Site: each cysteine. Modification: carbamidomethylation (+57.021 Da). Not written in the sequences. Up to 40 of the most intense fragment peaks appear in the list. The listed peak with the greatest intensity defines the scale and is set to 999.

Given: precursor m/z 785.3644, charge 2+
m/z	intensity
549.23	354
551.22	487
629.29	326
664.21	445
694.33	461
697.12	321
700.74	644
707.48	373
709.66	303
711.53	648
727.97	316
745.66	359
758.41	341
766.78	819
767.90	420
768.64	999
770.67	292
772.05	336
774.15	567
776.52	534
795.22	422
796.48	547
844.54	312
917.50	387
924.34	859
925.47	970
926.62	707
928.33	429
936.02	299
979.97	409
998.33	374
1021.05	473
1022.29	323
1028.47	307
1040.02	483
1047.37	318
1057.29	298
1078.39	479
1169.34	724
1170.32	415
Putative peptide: LGMVNMEMDFLNR [very high, 99%]
Precursor mass error: -0.4 ppm | Explained intensity: 20% | Cleavages seen: 5 of 12 | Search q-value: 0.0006 | Precursor neutral mass: 1568.714 Da
Annotated peaks: 549.23 y4 | 664.21 y5 | 795.22 y6 | 924.34 y7 | 1169.34 y9 | 776.52 precursor-H2O++ | 1170.32 y9 iso1

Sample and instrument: The digesting enzyme was trypsin. Precursors were fragmented using CID. MS2 resolution: low (0.5 m/z tolerance).